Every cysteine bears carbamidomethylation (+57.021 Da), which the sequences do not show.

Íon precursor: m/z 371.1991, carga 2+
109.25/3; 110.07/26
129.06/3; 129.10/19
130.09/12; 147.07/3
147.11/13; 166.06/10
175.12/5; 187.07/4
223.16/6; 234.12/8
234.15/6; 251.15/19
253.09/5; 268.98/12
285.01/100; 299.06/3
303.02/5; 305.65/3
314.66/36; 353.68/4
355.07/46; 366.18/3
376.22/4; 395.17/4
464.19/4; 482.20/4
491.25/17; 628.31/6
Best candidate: LHDAASK
Posterior probability: 0.98
Mods: none | Molecular formula: C31H52N10O11 | Theoretical neutral mass: 740.3817 Da | Precursor mass error: +2.6 ppm | Taxon: Homo sapiens
Fragment assignments:
109.25/3 none; 110.07/26 imm(H)
129.06/3 none; 129.10/19 y1-H2O
130.09/12 y1-NH3; 147.07/3 none
147.11/13 y1; 166.06/10 none
175.12/5 none; 187.07/4 none
223.16/6 a2; 234.12/8 none
234.15/6 y2; 251.15/19 b2
253.09/5 none; 268.98/12 none
285.01/100 none; 299.06/3 none
303.02/5 none; 305.65/3 y6-H2O²⁺
314.66/36 y6²⁺; 353.68/4 none
355.07/46 none; 366.18/3 b3
376.22/4 y4; 395.17/4 HDAA internal
464.19/4 none; 482.20/4 none
491.25/17 y5; 628.31/6 y6

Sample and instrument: The sample is from Homo sapiens. Recorded for this sample: health: hepatocellular carcinoma; treatment: pull-down with DDX24 promoter DNA probe; extract: streptavidin-agarose pull-down. Protein cleavage by trypsin. Which instrument and fragmentation? Q Exactive and HCD.